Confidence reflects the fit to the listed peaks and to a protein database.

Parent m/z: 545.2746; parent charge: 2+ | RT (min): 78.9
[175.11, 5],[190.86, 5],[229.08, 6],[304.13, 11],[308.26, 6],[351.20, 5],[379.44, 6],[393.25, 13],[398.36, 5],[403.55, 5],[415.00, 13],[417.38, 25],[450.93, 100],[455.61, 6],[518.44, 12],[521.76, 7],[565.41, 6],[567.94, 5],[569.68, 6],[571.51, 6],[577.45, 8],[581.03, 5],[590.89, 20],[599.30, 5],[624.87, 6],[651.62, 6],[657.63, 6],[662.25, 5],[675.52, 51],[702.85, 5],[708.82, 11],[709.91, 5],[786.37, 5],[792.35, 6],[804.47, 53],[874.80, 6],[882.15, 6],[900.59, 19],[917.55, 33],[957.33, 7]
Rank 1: TALEEEIER [firm]
Precursor mass error: -0.3 ppm
Intensity explained: 40%
Source protein: Heme oxygenase 1 (Hmox1, P14901)
Organism: Mus musculus
Cleavage: one end was not made by the enzyme
Order not fixed by the main ion series: T1-A2
Annotated peaks: y6 (804.47), y5 (675.52), y7 (917.55), y3 (417.38), y7-17 (900.59), b4 (415.00), y2 (304.13), y1 (175.11)

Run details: The sample was sourced from Mus musculus. Sample conditions: material: culture supernatant (secretome). Proteins were subjected to digestion with trypsin. Acquisition was done on Q Exactive. Low-resolution MS/MS; allow 0.5 m/z on fragment masses.